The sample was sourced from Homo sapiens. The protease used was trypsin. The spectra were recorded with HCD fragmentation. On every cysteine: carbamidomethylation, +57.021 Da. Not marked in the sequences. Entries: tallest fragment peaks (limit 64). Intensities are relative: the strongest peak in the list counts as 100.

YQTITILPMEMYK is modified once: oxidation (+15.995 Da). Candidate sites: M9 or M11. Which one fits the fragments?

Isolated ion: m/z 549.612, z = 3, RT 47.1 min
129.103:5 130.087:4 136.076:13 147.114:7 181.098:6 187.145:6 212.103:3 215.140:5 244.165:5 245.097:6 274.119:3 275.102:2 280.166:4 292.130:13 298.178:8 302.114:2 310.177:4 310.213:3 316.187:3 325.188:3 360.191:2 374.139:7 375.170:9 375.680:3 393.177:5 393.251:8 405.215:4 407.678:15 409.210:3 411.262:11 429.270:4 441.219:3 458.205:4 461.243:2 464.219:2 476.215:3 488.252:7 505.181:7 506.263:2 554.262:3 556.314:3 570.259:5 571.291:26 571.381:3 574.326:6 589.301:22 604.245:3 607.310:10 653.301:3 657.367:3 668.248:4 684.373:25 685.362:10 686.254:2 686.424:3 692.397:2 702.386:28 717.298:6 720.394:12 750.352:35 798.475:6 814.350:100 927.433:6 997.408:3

With the modification on M9 there is a fit to y3 at 441.219 and y4 at 570.259; with it on M11 there is not. M9 is the site: YQTITILPM(+15.99)EMYK.

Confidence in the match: 99%
Annotated peaks:
147.114  y1
310.177  y2
441.219  y3
570.259  y4
717.298  y5
814.350  y6
407.678  y6^2
927.433  y7
464.219  y7^2
571.291  y9^2
292.130  b2
393.177  b3
506.263  b4
607.310  b5
720.394  b6
129.103  y1-18
130.087  y1-17
653.301  y5-64
750.352  y6-64
375.680  y6-64^2
274.119  b2-18
275.102  b2-17
375.170  b3-18
488.252  b4-18
589.301  b5-18
702.386  b6-18
692.397  a6
187.145  int(TI-28)
215.140  int(TI)
245.097  int(PM(+15.99))
298.178  int(TIT-18)
316.187  int(TIT)
374.139  int(PM(+15.99)E)
429.270  int(TITI)
505.181  int(PM(+15.99)EM)
668.248  int(PM(+15.99)EMY)
136.076  immonium Y